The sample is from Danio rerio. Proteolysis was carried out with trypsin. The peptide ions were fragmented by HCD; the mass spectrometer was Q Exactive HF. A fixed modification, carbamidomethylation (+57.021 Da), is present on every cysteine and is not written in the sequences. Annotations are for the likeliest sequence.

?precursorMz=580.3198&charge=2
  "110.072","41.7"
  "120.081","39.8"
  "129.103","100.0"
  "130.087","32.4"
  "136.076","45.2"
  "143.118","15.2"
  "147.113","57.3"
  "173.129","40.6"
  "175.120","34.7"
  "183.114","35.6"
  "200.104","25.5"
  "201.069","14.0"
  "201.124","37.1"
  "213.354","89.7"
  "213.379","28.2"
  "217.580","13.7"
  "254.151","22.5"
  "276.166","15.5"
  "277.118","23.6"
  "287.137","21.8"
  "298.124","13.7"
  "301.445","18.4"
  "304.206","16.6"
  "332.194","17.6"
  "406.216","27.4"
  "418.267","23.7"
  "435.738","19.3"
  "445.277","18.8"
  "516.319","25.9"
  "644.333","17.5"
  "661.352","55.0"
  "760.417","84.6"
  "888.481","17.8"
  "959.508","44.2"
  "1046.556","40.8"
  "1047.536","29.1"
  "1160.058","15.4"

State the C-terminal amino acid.
K (lysine).

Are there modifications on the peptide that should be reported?
No, nothing to report.

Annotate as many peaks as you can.
129.103 = y1-H2O, 130.087 = y1-NH3, 147.113 = y1, 173.129 = a2, 183.114 = b2-H2O, 200.104 = internal AQ, 201.124 = b2, 254.151 = b3-H2O, 287.137 = internal SAQ, 418.267 = y4, 435.738 = y8-H2O^2+, 644.333 = y6-NH3, 661.352 = y6, 760.417 = y7, 888.481 = y8, 959.508 = y9, 1046.556 = y10

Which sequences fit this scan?
LSAQVQDSLAK
Confidence: 99%

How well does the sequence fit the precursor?
Expected m/z 580.3195; deviation +0.5 ppm.

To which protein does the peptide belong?
Antigen peptide transporter 1 (tap1, A0AC58HLI0), residues 327 to 337.